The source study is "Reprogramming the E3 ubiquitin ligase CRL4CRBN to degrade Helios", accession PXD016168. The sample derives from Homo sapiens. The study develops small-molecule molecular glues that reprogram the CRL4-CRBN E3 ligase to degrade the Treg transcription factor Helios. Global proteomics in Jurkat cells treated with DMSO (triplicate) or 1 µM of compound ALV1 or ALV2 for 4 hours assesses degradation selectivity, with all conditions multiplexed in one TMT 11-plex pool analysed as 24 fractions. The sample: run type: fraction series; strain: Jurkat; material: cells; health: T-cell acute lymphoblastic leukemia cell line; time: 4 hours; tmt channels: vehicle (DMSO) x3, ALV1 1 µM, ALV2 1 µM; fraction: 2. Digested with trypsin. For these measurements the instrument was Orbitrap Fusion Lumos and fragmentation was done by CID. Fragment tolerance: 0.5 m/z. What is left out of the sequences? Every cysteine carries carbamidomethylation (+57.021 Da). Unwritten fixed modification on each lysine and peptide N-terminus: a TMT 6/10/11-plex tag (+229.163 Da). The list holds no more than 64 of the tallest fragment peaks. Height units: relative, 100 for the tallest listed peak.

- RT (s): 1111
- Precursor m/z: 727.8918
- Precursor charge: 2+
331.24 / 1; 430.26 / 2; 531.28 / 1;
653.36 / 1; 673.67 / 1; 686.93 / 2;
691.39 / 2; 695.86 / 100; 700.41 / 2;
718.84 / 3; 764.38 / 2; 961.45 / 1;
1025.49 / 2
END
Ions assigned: {"764.38": "y5", "1025.49": "y7 +TC", "331.24": "b1 +T", "430.26": "b2 +V", "531.28": "b3 +T", "691.39": "b4 +C", "718.84": "precursor-H2O²⁺"}
Rank 1: TVTCPM[Oxidation]SGK (confidence 0.90)
Mass error: +1.1 ppm; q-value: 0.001; Species: Homo sapiens; Order taken from the database: P5-K9